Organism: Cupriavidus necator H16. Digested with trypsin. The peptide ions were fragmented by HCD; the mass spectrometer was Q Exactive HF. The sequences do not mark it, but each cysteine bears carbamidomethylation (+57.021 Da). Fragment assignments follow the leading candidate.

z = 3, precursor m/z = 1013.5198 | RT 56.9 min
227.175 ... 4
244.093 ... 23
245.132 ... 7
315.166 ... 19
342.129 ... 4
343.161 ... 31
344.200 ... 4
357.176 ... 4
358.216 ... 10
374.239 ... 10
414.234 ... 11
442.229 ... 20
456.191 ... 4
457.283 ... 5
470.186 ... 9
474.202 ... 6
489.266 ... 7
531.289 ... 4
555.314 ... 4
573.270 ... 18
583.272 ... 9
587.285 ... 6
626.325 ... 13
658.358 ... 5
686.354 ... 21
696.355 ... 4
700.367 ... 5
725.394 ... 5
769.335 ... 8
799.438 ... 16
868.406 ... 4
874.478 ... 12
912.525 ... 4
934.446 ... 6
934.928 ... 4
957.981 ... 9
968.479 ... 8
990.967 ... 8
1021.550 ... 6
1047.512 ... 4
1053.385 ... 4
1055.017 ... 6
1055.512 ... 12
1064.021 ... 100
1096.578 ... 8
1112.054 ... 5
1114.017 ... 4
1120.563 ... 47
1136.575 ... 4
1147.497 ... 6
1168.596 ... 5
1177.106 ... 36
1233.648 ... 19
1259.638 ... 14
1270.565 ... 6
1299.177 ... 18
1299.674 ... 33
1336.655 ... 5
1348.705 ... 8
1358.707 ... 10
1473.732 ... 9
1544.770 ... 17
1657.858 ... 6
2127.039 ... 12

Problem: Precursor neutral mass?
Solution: Neutral mass = 3 × (m/z − 1.00728) = 3037.538 Da.

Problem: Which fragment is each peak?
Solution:
y3+ +NIK	374.24
y4+ +D	489.27
y5+ +H	626.33
y6+ +V	725.39
y8+ +NE	968.48
y9+ +K	1096.58
y10+ +Y	1259.64
y11+ +V	1358.71
y12+ +D	1473.73
y13+ +A	1544.77
y14+ +I	1657.86
y16++ +EQ	957.98
y18+ +PD	2127.04
y18++	1064.02
y19++ +L	1120.56
y20++ +L	1177.11
y21++ +I	1233.65
y22++ +M	1299.18
y23++ +V	1348.71
b3+ +GAD	244.09
b4+ +V	343.16
b5+ +V	442.23
b6+ +M	573.27
b7+ +I	686.35
b8+ +L	799.44
b9+ +L	912.53
y18-H2O++	1055.02
y18-NH3++	1055.51
y19-NH3++	1112.05
y20-NH3++	1168.60
a4+	315.17
a5+	414.23
a7+	658.36
int IL	227.18
int MI	245.13
int PDE	342.13
int VMI	344.20
int MIL	358.22
int VMIL	457.28
int PDEQ	470.19
int PDEQI	583.27
y22++ isotope	1299.67

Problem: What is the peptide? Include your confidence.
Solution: GADVVMILLPDEQIADVYKNEVHDNIK
Conf.: very strong
Competing matches: -

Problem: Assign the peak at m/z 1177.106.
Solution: m/z 1177.106 is assigned as y20++, that is, the last 20 residues (LLPDEQIADVYKNEVHDNIK), charge 2+.